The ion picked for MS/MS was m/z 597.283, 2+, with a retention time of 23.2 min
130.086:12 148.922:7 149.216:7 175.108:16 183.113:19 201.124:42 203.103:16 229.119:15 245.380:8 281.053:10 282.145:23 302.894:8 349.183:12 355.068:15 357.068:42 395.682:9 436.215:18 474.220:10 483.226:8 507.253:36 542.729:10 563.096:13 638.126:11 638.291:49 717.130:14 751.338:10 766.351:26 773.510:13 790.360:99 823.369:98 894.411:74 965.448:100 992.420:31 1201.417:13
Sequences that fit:
#1 EVAAGQMASSSR, secure, 99%
Mods: none | Explained intensity: 57% | Source protein: Transforming acidic coiled-coil-containing protein 3 (TACC3, Q9Y6A5) | Position in protein: 321-332 | Protein's organism: Homo sapiens | Measured neutral mass: 1192.551 Da | Residues the ladder does not order: E1-V2, S10-R12
Assignments: y10 at 965.448 | y8 at 823.369 | y9 at 894.411 | y6 at 638.291 | a2 at 201.124 | y5 at 507.253 | y7 at 766.351 | b3-H2O at 282.145 | y4 at 436.215 | b2 at 229.119 | y3 at 349.183 | y10-H2O²⁺ at 474.220 | y10²⁺ at 483.226

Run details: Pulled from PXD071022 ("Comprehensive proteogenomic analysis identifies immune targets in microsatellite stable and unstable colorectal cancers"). Taxon: Homo sapiens. Sample details: material: primary tumor tissue (colon); clinical group: colorectal adenocarcinoma; extract: HLA class I peptides (W6/32 immunoprecipitation). No digest: the peptides were measured without adding a protease. Run on Orbitrap Ascend.